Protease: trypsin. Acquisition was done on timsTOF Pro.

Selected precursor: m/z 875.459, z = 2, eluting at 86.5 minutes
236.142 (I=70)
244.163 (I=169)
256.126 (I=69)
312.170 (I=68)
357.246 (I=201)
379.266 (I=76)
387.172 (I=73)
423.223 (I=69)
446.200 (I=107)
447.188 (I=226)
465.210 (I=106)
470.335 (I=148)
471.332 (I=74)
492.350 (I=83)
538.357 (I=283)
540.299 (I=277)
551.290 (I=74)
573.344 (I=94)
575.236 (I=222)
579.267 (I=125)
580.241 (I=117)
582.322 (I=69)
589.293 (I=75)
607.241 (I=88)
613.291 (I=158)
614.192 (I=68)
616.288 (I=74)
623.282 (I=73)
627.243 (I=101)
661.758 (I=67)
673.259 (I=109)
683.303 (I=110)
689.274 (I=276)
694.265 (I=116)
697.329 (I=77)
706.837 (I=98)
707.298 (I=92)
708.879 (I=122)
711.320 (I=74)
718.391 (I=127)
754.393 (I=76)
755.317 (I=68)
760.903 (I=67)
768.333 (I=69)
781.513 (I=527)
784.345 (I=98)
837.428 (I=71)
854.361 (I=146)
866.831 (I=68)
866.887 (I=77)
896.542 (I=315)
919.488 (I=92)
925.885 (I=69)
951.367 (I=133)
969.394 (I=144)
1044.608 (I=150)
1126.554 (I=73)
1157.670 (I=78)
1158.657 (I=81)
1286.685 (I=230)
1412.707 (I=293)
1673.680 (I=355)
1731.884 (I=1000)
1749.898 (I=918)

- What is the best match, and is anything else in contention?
  QTSFENFDPTILLPK
Confidence: 99%

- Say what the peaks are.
  precursor	1749.898
y7	781.513
y8	896.542
internal-PTILL	538.357
y11	1286.685
b4-NH3	447.188
b5-H2O	575.236
y3	357.246
y2	244.163
y4	470.335
b7	854.361
b8	969.394
b8-H2O	951.367
y12-NH3^2	708.879
b4-H2O	446.200
b6	707.298
y10	1157.670
y13^2	760.903

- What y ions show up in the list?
  y2, y3, y4, y7, y8, y10, y11 and y13.

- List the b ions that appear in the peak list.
  b6, b7 and b8.